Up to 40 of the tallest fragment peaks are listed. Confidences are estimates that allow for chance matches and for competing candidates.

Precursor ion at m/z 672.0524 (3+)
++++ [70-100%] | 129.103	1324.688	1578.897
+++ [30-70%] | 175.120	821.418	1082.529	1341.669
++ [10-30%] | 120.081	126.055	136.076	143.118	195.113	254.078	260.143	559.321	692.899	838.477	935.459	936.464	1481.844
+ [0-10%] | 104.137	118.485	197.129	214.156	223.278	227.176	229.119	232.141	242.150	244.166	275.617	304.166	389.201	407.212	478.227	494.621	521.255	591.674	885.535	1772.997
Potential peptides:
- QLPPPPPPVPPPRPLMQR - 90%
Chemical formula: C94H152N26O21S
Calculated mass: 2013.1346 Da
Bonds covered: 6 of 17
Protein match: E3 ubiquitin-protein ligase RBBP6 (Rbbp6, P97868)
Position in protein: 336-353
Species: Mus musculus
Matched peaks:
* 175.120 = y1
* 214.156 = a2
* 242.150 = b2
* 559.321 = y15^3
* 591.674 = y16^3
* 692.899 = y12^2
* 838.477 = y15^2
* 1481.844 = y13
* 1578.897 = y14
* 1772.997 = y16

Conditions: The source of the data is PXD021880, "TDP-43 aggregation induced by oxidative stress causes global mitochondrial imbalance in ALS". Sampled organism(s): Mus musculus. The proteins were cleaved with trypsin. Instrument: Q Exactive HF. Fragment m/z values are singly charged equivalents where a charge could be assigned, and as recorded otherwise.